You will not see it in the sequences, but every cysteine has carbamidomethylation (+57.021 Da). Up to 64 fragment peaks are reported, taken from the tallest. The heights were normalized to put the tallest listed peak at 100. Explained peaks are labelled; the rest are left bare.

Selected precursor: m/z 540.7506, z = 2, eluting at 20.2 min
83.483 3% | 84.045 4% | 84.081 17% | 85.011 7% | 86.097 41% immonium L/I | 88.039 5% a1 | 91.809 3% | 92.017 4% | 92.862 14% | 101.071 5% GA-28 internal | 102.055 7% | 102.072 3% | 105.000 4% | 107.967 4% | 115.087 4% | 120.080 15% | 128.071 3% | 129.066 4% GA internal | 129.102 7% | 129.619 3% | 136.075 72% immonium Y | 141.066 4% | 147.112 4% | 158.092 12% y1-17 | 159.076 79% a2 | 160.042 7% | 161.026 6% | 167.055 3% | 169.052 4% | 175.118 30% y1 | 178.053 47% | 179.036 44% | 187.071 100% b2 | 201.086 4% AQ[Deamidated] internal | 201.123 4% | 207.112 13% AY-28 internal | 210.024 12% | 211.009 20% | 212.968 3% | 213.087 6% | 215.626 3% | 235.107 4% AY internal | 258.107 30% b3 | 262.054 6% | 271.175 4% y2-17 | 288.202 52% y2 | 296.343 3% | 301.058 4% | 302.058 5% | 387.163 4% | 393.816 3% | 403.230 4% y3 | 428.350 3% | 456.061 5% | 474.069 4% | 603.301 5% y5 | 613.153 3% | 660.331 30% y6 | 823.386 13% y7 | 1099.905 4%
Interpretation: DAAYGAQ[Deamidated]DIR - very strong
Elemental formula: C45H69N13O18; Mass error: -1.6 ppm; Matched intensity: 62%; Observed mass: 1079.487 Da; Order not shown by the fragments: D1-A2, A6-Q7

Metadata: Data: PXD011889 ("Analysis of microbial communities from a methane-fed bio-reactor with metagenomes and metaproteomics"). Urea lysis with sonication, reduction/alkylation, two-step trypsin digestion, high-pH reverse-phase fractionation pooled into four fractions; nanoLC (EASY-nLC 1000) C18 gradient, NSI, Q Exactive Plus data-dependent MS/MS (top 20). The sample: organism: bioreactor microbial community (Methylocystis, Pseudoxanthomonas, Meiothermus); treatment: methane with selenate as electron acceptor. Protease used: trypsin. For these measurements the instrument was Q Exactive Plus and fragmentation was done by HCD.